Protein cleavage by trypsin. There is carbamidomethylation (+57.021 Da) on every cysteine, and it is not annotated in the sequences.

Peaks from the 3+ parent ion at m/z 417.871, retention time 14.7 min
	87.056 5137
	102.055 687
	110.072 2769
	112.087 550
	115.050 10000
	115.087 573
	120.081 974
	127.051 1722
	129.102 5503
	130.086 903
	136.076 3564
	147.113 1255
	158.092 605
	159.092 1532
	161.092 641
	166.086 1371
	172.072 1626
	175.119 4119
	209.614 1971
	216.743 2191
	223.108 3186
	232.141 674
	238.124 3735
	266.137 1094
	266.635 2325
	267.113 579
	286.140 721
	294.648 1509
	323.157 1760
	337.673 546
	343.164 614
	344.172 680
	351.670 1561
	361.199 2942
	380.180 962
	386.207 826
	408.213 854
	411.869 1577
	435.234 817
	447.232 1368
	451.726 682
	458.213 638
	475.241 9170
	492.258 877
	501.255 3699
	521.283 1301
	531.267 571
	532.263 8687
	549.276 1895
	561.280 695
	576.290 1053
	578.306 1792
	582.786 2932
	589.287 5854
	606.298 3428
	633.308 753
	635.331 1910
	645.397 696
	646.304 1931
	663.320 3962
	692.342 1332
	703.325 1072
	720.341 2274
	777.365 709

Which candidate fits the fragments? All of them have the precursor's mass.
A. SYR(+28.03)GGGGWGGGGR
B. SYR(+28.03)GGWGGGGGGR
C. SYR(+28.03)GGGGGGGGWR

C, namely SYR(+28.03)GGGGGGGGWR.

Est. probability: 0.90
Labelled peaks: 175.12 y1 +R, 361.20 y2 +W, 209.61 y3^2 +G, 475.24 y4 +G, 238.12 y4^2, 532.26 y5 +G, 266.64 y5^2, 589.29 y6 +G, 646.30 y7 +G, 703.33 y8 +G, 501.26 y11^2 +R(+28.03)GG, 582.79 y12^2 +Y, 435.23 b3 +SYR(+28.03), 492.26 b4 +G, 549.28 b5 +G, 606.30 b6 +G, 663.32 b7 +G, 720.34 b8 +G, 777.37 b9 +G, 158.09 y1-NH3, 344.17 y2-NH3, 458.21 y4-NH3, 531.27 b5-H2O, 266.14 b5-H2O^2, 294.65 b6-H2O^2, 323.16 b7-H2O^2, 351.67 b8-H2O^2, 380.18 b9-H2O^2, 223.11 a2, 521.28 a5, 578.31 a6, 692.34 a8, 411.87 p-H2O^3, 87.06 internal GG-CO, 115.05 internal GG, 172.07 internal GGG, 112.09 imm R-NH3, 136.08 imm Y, 159.09 imm W